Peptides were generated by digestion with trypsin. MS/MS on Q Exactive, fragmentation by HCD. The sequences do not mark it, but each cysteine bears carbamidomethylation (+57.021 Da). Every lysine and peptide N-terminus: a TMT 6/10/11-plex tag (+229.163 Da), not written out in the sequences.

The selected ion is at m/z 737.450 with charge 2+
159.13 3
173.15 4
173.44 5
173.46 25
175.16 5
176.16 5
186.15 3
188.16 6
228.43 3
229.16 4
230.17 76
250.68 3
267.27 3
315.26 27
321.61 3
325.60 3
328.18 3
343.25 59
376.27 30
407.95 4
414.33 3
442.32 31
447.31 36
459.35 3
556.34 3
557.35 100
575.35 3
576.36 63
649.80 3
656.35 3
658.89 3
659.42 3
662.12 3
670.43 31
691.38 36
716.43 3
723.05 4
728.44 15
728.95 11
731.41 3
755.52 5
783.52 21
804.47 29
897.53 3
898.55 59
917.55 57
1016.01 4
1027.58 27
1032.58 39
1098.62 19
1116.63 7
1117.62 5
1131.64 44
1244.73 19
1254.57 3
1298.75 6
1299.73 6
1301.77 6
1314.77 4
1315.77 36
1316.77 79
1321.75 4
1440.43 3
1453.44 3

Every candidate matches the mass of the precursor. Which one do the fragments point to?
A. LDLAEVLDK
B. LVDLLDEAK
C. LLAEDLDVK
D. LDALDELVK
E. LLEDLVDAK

B.

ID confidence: 99%
Peak assignments: 376.27 -> y1; 447.31 -> y2; 576.36 -> y3; 691.38 -> y4; 804.47 -> y5; 917.55 -> y6; 1032.58 -> y7; 1131.64 -> y8; 343.25 -> b1; 442.32 -> b2; 557.35 -> b3; 670.43 -> b4; 783.52 -> b5; 898.55 -> b6; 1027.58 -> b7; 1098.62 -> b8; 315.26 -> a1; 414.33 -> a2; 755.52 -> a5; 328.18 -> VDL internal; 230.17 -> tag ion